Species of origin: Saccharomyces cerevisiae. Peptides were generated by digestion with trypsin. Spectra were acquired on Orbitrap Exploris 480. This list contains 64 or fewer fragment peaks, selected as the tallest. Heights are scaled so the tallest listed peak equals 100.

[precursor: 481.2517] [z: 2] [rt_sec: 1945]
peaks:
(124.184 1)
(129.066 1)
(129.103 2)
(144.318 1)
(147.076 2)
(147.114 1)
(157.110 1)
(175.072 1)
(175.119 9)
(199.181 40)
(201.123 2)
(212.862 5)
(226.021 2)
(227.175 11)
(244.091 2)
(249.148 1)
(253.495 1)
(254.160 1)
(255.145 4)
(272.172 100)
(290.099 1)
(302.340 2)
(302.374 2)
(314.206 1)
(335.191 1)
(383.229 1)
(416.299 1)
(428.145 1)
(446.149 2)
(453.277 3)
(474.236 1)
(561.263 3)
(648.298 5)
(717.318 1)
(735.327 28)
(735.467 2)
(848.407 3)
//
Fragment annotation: y1 +R (175.119); y2 +P (272.172); y4 +SD (474.236); y5 +S (561.263); y6 +S (648.298); y7 +S (735.327); y8 +L (848.407); b2 +LL (227.175); b3 +S (314.206); y1-H2O (157.110); y2-H2O (254.160); y2-NH3 (255.145); y7-H2O (717.318); b4-H2O (383.229); a2 (199.181); int. SS-CO (147.076); int. SS (175.072); int. LS (201.123); int. SSD (290.099)
Peptide: LLSSSSDPR, very strong
PTMs: none
Mass error: +1.3 ppm
Share of listed intensity explained: 87%
Bonds covered: 7 of 8
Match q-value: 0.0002
From protein: Mitochondrial 2-methylisocitrate lyase ICL2 (ICL2, Q12031)
Species: Saccharomyces cerevisiae
Stretches of unproven order: S6-D7